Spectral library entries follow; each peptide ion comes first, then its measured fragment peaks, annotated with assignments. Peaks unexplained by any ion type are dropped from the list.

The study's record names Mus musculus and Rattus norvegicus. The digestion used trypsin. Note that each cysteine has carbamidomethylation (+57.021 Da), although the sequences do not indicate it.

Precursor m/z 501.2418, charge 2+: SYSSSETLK
129.10 0.04 = y1-H2O+, 130.09 0.02 = y1-NH3+, 136.08 0.23 = imm(Y)
147.11 0.04 = y1+, 217.08 0.01 = internal-SE, 223.11 1.00 = a2+
251.10 0.12 = b2+, 260.20 0.05 = y2+, 318.13 0.02 = internal-SET
320.12 0.01 = b3-H2O+, 361.24 0.08 = y3+, 405.16 0.01 = internal-SSET
448.72 0.01 = y8-H2O++, 490.29 0.02 = y4+, 577.32 0.05 = y5+
664.35 0.09 = y6+, 733.37 0.05 = y7-H2O+, 751.38 0.47 = y7+
Reliability: 99%

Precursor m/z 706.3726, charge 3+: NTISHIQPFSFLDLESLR
101.07 0.10 = imm(Q), 110.07 0.14 = imm(H), 120.08 0.79 = imm(F)
175.12 0.24 = y1+, 188.10 0.22 = a2+, 201.12 0.16 = internal-IS
207.11 0.16 = internal-FS-CO, 216.10 0.20 = b2+, 217.13 0.41 = internal-PF-CO
225.10 0.10 = internal-SH, 229.12 0.09 = internal-LD, 235.11 0.12 = internal-FS
245.13 0.13 = internal-PF, 314.15 0.19 = internal-PFS-H2O, 332.16 0.13 = internal-PFS
338.18 0.25 = internal-ISH, 375.23 0.26 = y3+, 466.24 0.14 = internal-SHIQ
504.28 0.32 = y4+, 535.26 0.13 = b5-H2O+, 553.28 0.13 = b5+
617.36 0.66 = y5+, 638.36 0.10 = a6+, 649.33 0.09 = b6-NH3+
666.36 0.25 = b6+, 732.39 1.00 = y6+, 777.39 0.14 = b7-NH3+
794.41 0.69 = b7+, 845.47 0.57 = y7+, 992.53 0.25 = y8+
1079.57 0.55 = y9+, 1107.56 0.16 = b10-H2O+
Reliability: 99%

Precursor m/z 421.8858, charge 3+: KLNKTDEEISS
102.06 0.16 = imm(E), 106.05 1.00 = y1+, 175.07 0.23 = y2-H2O+
193.08 0.29 = y2+, 217.08 0.10 = internal-TD, 356.23 0.08 = b3+
470.74 0.07 = b8-H2O++, 471.23 0.10 = b8-NH3++, 475.17 0.08 = internal-TDEE
479.74 0.18 = b8++, 700.41 0.06 = b6+, 829.44 0.10 = b7+
941.47 0.08 = b8-NH3+, 958.48 0.37 = b8+
Reliability: 99%

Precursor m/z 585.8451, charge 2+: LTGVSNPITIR
175.12 0.55 = y1+, 187.14 0.46 = a2+, 197.13 0.26 = b2-H2O+
215.14 0.28 = b2+, 254.15 0.29 = b3-H2O+, 389.25 0.17 = y3+
599.38 0.77 = y5+, 713.43 0.29 = y6+, 800.46 1.00 = y7+
956.55 0.88 = y9+, 1057.60 0.19 = y10+
Reliability: 99%

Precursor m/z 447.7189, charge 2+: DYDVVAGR
136.08 0.27 = imm(Y), 158.09 0.05 = y1-NH3+, 175.12 0.17 = y1+
215.12 0.04 = y2-NH3+, 232.14 0.04 = y2+, 251.10 1.00 = a2+
261.09 0.03 = b2-H2O+, 279.10 0.21 = b2+, 286.15 0.10 = y3-NH3+
303.18 0.14 = y3+, 314.17 0.04 = internal-DVV, 385.22 0.03 = y4-NH3+
394.12 0.20 = b3+, 402.25 0.44 = y4+, 501.31 0.34 = y5+
616.34 0.54 = y6+
Reliability: 99%

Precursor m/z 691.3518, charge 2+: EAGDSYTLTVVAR
102.06 0.08 = a1+, 136.08 0.11 = imm(Y), 173.06 0.06 = internal-GD
173.09 0.32 = a2+, 175.12 0.19 = y1+, 183.08 0.29 = b2-H2O+
201.09 0.08 = b2+, 201.12 0.08 = internal-TV, 203.07 0.08 = internal-DS
246.16 0.19 = y2+, 260.09 0.07 = internal-GDS, 345.22 0.25 = y3+
355.12 0.16 = b4-H2O+, 442.16 0.23 = b5-H2O+, 444.29 0.19 = y4+
545.34 0.45 = y5+, 658.42 0.54 = y6+, 759.47 1.00 = y7+
922.53 0.46 = y8+, 1009.57 0.55 = y9+, 1181.62 0.43 = y11+
Reliability: 99%